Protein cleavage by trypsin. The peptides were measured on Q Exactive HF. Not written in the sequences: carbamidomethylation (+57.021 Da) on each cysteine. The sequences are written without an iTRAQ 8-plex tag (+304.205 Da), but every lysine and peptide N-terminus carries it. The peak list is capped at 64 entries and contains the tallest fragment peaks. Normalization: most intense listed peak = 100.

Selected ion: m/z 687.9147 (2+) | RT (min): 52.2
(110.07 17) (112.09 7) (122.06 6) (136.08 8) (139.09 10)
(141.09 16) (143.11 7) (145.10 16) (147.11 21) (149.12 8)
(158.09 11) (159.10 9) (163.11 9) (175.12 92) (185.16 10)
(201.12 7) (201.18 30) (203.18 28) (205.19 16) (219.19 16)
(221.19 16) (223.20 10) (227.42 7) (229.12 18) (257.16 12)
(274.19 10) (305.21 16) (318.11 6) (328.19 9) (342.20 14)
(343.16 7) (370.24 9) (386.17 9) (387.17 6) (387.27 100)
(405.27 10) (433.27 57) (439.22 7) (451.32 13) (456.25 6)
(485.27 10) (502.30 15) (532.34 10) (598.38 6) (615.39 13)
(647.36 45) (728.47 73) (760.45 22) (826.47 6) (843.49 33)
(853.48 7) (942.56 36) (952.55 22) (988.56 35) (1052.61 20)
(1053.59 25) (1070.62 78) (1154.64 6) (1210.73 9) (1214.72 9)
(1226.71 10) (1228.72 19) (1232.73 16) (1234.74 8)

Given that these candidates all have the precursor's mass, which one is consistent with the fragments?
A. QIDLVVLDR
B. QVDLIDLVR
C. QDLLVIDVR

Best fit: B
For the b and y ions, the match counts are 4 for A, 13 for B and 5 for C.

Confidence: very high
Assignments: 175.12 y(1), 274.19 y(2), 387.27 y(3), 502.30 y(4), 615.39 y(5), 728.47 y(6), 843.49 y(7), 942.56 y(8), 433.27 b(1), 532.34 b(2), 647.36 b(3), 760.45 b(4), 988.56 b(6), 158.09 y(1)-NH3, 257.16 y(2)-NH3, 370.24 y(3)-NH3, 485.27 y(4)-NH3, 826.47 y(7)-NH3, 405.27 a(1), 201.12 internal DL-CO, 229.12 internal DL, 328.19 internal VDL, 342.20 internal DLI, 112.09 imm(R-NH3)